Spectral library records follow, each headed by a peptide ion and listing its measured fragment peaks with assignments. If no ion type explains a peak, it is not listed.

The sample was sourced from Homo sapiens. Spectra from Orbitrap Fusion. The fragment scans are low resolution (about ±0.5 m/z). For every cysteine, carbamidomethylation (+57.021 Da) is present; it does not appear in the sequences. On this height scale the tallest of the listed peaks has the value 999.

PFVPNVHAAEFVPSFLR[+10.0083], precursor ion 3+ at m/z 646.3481
peak 185.1 168 <y1>
peak 217.1 980 <a2>
peak 245.1 999 <b2>
peak 315.3 80 <y5^2>
peak 344.2 185 <b3>
peak 396.4 145 <b7^2>
peak 431.7 78 <b8^2>
peak 445.2 66 <y3>
peak 532.1 162 <b10^2 or y14^3>
peak 537.4 91 <b5-H2O>
peak 611.4 139 <y5-H2O>
peak 629.4 752 <y5>
peak 630.4 194 <y5 iso1>
peak 642.5 243 <y11^2>
peak 654.4 103 <b6>
peak 692.2 55 <y12^2>
peak 728.4 157 <y6>
peak 797.6 499 <y14^2>
peak 847.1 119 <y15^2>
peak 875.5 313 <y7>
peak 876.5 124 <y7 iso1>
peak 1004.5 317 <y8>
peak 1005.5 157 <y8 iso1>
peak 1075.5 696 <y9>
peak 1076.5 403 <y9 iso1>
peak 1146.5 679 <y10>
peak 1147.6 421 <y10 iso1>
peak 1283.6 359 <y11>
peak 1284.6 233 <y11 iso1>
Posterior probability: 99%

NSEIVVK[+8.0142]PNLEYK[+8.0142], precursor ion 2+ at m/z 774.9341
peak 136.0 253 <Y immonium>
peak 137.1 451 <y1-H2O>
peak 155.1 255 <y1>
peak 184.1 141 <b2-H2O>
peak 185.1 373 <b2-NH3>
peak 202.0 626 <b2>
peak 313.1 220 <b3-H2O>
peak 318.2 240 <y2>
peak 331.1 718 <b3>
peak 427.3 136 <b4-NH3>
peak 429.1 159 <y3-H2O>
peak 444.2 343 <b4>
peak 454.2 198 <y7^2>
peak 543.3 143 <b5>
peak 610.0 164 <y10^2>
peak 657.3 159 <y5-NH3>
peak 771.4 999 <y6>
peak 772.3 375 <y6 iso1>
peak 907.5 374 <y7>
peak 908.4 142 <y7 iso1>
peak 1006.5 476 <y8>
peak 1007.4 155 <y8 iso1>
peak 1105.5 376 <y9>
peak 1106.5 279 <y9 iso1>
peak 1218.6 211 <y10>
Posterior probability: 99%

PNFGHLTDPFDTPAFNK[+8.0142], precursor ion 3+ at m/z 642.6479
peak 155.1 258 <y1>
peak 195.0 179 <b2-NH3>
peak 212.1 263 <b2>
peak 251.1 210 <y2-H2O>
peak 269.2 482 <y2>
peak 277.1 173 <b5^2>
peak 399.2 164 <y3-NH3 or b4-NH3>
peak 416.2 460 <y3 or b4>
peak 441.7 376 <b8^2>
peak 487.2 236 <y4>
peak 522.7 195 <y9^2>
peak 525.2 262 <a5>
peak 553.2 576 <b5>
peak 554.2 195 <b5 iso1>
peak 567.2 177 <y5-NH3>
peak 584.3 999 <y5>
peak 585.3 389 <y5 iso1>
peak 621.4 200 <b11^2>
peak 666.3 280 <b6>
peak 685.3 412 <y6>
peak 767.4 166 <b7>
peak 800.3 450 <y7>
peak 801.4 198 <y7 iso1>
peak 882.4 644 <b8>
peak 883.3 338 <b8 iso1>
peak 947.4 281 <y8>
peak 1044.5 450 <y9>
peak 1045.6 197 <y9 iso1>
Posterior probability: 99%

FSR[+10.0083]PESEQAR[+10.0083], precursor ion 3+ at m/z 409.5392
peak 120.1 999 <F immonium>
peak 167.1 98 <y1-H2O>
peak 185.1 185 <y1>
peak 207.1 36 <a2>
peak 256.1 64 <y2>
peak 366.2 30 <y3-H2O>
peak 367.2 52 <y3-NH3>
peak 384.2 110 <y3>
peak 401.1 36 <b3>
peak 480.2 49 <b4-H2O>
peak 495.2 25 <y4-H2O>
peak 513.3 45 <y4>
peak 531.4 118 <y9-H2O^2>
peak 540.3 385 <y9^2>
peak 600.2 102 <y5>
peak 601.3 28 <y5 iso1>
peak 627.3 41 <b5>
peak 696.3 65 <b6-H2O>
peak 729.2 28 <y6>
peak 825.4 24 <b7-H2O>
peak 826.3 169 <y7>
peak 827.3 76 <y7 iso1>
Posterior probability: 99%

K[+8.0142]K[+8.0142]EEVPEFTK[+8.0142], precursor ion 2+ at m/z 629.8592
peak 120.1 125 <F immonium>
peak 137.1 999 <y1-H2O>
peak 155.1 283 <y1>
peak 255.2 113 <b2-H2O>
peak 256.1 300 <y2>
peak 273.2 135 <b2>
peak 374.2 161 <a3>
peak 384.2 83 <b3-H2O>
peak 402.2 63 <b3>
peak 403.2 253 <y3>
peak 513.3 50 <b4-H2O>
peak 531.2 54 <b4>
peak 532.2 49 <y4>
peak 552.9 85 <b9^2 or y9-H2O^2>
peak 562.3 128 <y9^2>
peak 602.4 104 <a5>
peak 612.3 145 <b5-H2O or y5-NH3>
peak 620.6 142 <precursor-H2O^2>
peak 728.4 159 <y6>
peak 729.4 77 <y6 iso1>
peak 856.4 116 <b7>
peak 857.4 188 <y7>
peak 858.3 81 <y7 iso1>
peak 968.4 126 <y8-H2O>
peak 986.4 481 <y8>
peak 987.4 344 <y8 iso1>
peak 1003.5 94 <b8>
peak 1004.5 53 <b8 iso1>
peak 1104.5 81 <b9>
peak 1122.5 227 <y9>
peak 1123.5 158 <y9 iso1>
Posterior probability: 99%